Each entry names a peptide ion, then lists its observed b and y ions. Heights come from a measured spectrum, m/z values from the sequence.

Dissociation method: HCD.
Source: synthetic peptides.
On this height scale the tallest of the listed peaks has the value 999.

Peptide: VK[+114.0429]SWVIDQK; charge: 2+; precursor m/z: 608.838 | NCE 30
> 147.113 [220] = y1
> 275.171 [330] = y2
> 342.214 [140] = b2
> 390.198 [290] = y3
> 429.246 [100] = b3
> 503.282 [290] = y4
> 559.304 [230] = y8^2+
> 602.351 [170] = y5
> 615.325 [100] = b4
> 714.393 [130] = b5
> 788.430 [250] = y6
> 827.477 [110] = b6
> 875.462 [999] = y7
> 942.504 [90] = b7
> 1070.563 [20] = b8
> 1117.600 [70] = y8

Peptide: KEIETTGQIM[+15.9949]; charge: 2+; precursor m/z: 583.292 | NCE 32
> 166.053 [999] = y1
> 258.145 [40] = b2
> 279.137 [240] = y2
> 371.229 [70] = b3
> 407.196 [10] = y3
> 500.271 [60] = b4
> 601.319 [40] = b5
> 702.367 [80] = b6
> 759.388 [60] = b7
> 887.447 [360] = b8
> 1000.531 [150] = b9

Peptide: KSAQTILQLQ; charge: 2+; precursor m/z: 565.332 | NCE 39
> 147.076 [999] = y1
> 260.160 [380] = y2
> 315.184 [30] = b6^2+
> 371.727 [10] = b7^2+
> 415.230 [60] = b4
> 516.278 [120] = b5
> 629.362 [330] = b6
> 715.435 [10] = y6
> 742.446 [230] = b7
> 870.504 [190] = b8
> 983.588 [30] = b9

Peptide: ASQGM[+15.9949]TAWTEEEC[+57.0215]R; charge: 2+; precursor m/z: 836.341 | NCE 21
> 159.076 [20] = b2
> 175.119 [80] = y1
> 287.135 [60] = b3
> 335.150 [170] = y2
> 344.156 [90] = b4
> 464.192 [200] = y3
> 491.192 [210] = b5
> 505.206 [20] = y7^2+
> 592.240 [150] = b6
> 593.235 [280] = y4
> 663.277 [340] = b7
> 664.766 [30] = y10^2+
> 693.277 [80] = y11^2+
> 722.277 [300] = y5
> 757.306 [629] = y12^2+
> 800.822 [170] = y13^2+
> 823.325 [999] = y6
> 849.356 [310] = b8
> 950.404 [100] = b9
> 1009.404 [899] = y7
> 1079.446 [90] = b10
> 1080.442 [430] = y8
> 1181.489 [370] = y9
> 1208.489 [70] = b11
> 1328.525 [100] = y10
> 1337.531 [50] = b12
> 1385.546 [310] = y11
> 1497.562 [30] = b13

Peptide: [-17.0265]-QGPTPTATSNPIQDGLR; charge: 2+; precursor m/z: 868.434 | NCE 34
> 175.119 [250] = y1
> 266.114 [130] = b3
> 288.203 [30] = y2
> 345.224 [729] = y3
> 367.161 [370] = b4
> 460.251 [150] = y4
> 464.214 [50] = b5
> 565.262 [150] = b6
> 588.310 [190] = y5
> 636.299 [60] = b7
> 685.357 [100] = y13^2+
> 701.394 [40] = y6
> 798.447 [999] = y7
> 912.490 [320] = y8
> 999.522 [519] = y9
> 1035.474 [30] = b11
> 1100.569 [659] = y10
> 1171.607 [480] = y11
> 1272.654 [190] = y12
> 1369.707 [310] = y13

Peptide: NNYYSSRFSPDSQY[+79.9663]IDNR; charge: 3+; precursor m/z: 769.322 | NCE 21
> 229.093 [320] = b2
> 289.162 [60] = y2
> 392.156 [240] = b3
> 488.200 [30] = y7^2+
> 517.273 [30] = y4
> 555.220 [30] = b4
> 560.246 [60] = b9^2+
> 594.240 [450] = y9^2+
> 637.756 [80] = y10^2+
> 711.290 [70] = y11^2+
> 760.303 [260] = y5
> 789.341 [20] = y12^2+
> 832.857 [100] = y13^2+
> 876.373 [460] = y14^2+
> 957.905 [999] = y15^2+
> 975.393 [30] = y7
> 1009.402 [30] = b16^2+
> 1039.436 [719] = y16^2+
> 1119.485 [150] = b9
> 1187.473 [90] = y9

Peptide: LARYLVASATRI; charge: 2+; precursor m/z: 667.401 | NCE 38
> 185.128 [40] = b2
> 341.230 [60] = b3
> 504.293 [10] = b4
> 547.320 [20] = y5
> 575.341 [20] = y10^2+
> 601.854 [60] = b11^2+
> 610.859 [999] = y11^2+
> 617.377 [20] = b5
> 618.357 [70] = y6
> 716.445 [40] = b6
> 717.425 [90] = y7
> 787.482 [30] = b7
> 830.509 [50] = y8
> 874.515 [30] = b8
> 945.552 [30] = b9
> 993.573 [50] = y9
> 1046.599 [20] = b10

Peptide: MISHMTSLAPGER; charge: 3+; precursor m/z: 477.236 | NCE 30
> 175.119 [100] = y1
> 229.622 [450] = y4^2+
> 245.132 [20] = b2
> 265.140 [30] = y5^2+
> 304.162 [20] = y2
> 361.183 [180] = y3
> 394.675 [10] = b7^2+
> 451.217 [20] = b8^2+
> 458.236 [999] = y4
> 469.223 [60] = b4
> 529.273 [210] = y5
> 549.772 [30] = y10^2+
> 593.288 [40] = y11^2+
> 600.263 [50] = b5
> 642.357 [40] = y6
> 649.830 [20] = y12^2+
> 701.311 [40] = b6
> 729.389 [50] = y7
> 788.343 [140] = b7
> 830.437 [50] = y8
> 901.427 [50] = b8
> 961.477 [50] = y9
> 972.464 [20] = b9

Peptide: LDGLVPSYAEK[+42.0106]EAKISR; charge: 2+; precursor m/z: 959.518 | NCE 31
> 175.119 [30] = y1
> 229.118 [40] = b2
> 262.151 [50] = y2
> 286.140 [569] = b3
> 375.235 [40] = y3
> 399.224 [250] = b4
> 498.292 [40] = b5
> 503.330 [30] = y4
> 574.367 [70] = y5
> 618.833 [40] = y10^2+
> 662.349 [50] = y11^2+
> 703.410 [40] = y6
> 710.875 [490] = y12^2+
> 760.409 [60] = y13^2+
> 845.462 [10] = y15^2+
> 873.515 [70] = y7
> 1002.558 [70] = y8
> 1073.595 [120] = y9
> 1236.658 [60] = y10
> 1323.690 [80] = y11
> 1420.743 [999] = y12
> 1519.812 [50] = y13